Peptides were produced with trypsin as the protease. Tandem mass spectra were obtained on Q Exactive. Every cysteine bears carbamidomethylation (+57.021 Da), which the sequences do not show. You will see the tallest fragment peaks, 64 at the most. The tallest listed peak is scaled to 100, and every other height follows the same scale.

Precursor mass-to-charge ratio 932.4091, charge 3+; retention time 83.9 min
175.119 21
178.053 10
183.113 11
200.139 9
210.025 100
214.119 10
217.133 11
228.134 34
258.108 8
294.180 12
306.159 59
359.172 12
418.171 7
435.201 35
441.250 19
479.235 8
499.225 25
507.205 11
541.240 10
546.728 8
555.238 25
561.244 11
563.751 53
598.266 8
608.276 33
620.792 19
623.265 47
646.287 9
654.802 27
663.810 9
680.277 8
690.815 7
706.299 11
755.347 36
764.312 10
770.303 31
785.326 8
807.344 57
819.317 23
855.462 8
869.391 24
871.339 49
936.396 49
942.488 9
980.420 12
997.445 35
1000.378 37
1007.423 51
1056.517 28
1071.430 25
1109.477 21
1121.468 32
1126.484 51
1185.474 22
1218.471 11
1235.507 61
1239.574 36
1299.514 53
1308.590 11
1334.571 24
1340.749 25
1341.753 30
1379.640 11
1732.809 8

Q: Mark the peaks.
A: y1 (175.12) | y2 (306.16) | y3 (435.20) | y5 (623.27) | y6 (770.30) | y7 (871.34) | y8 (1000.38) | y9 (1071.43) | y10 (1185.47) | y11 (1299.51) | b2 (228.13) | b4 (479.24) | b5 (608.28) | b6 (755.35) | b7 (869.39) | b8 (997.45) | b8(2+) (499.23) | b9 (1126.48) | b9(2+) (563.75) | b10 (1239.57) | b11(2+) (663.81) | y3-NH3 (418.17) | y6-CH4SO (706.30) | y7-CH4SO (807.34) | y8-CH4SO (936.40) | y9-CH4SO (1007.42) | y10-CH4SO (1121.47) | y11-CH4SO (1235.51) | b8-NH3 (980.42) | b9-NH3 (1109.48) | b9-NH3(2+) (555.24) | b11-H2O (1308.59) | b11-H2O(2+) (654.80) | b12-H2O (1379.64) | b12-NH3(2+) (690.82) | a2 (200.14) | int VN (214.12) | int QE (258.11)

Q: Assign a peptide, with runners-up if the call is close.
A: LNNHEFNQELSAVNNAETM[Oxidation]GMEMR (very strong, 98%)

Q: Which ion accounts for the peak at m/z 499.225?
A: The identity of the m/z 499.225 peak is b8(2+): the first 8 residues (LNNHEFNQ), charge 2+.

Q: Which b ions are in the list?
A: b2, b4, b5, b6, b7, b8, b9, b10 and b11.

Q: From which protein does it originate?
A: Apolipoprotein B-100 (LOC106571178, A0A1S3M854), residues 1969 to 1992.

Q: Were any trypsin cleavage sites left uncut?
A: No missed sites.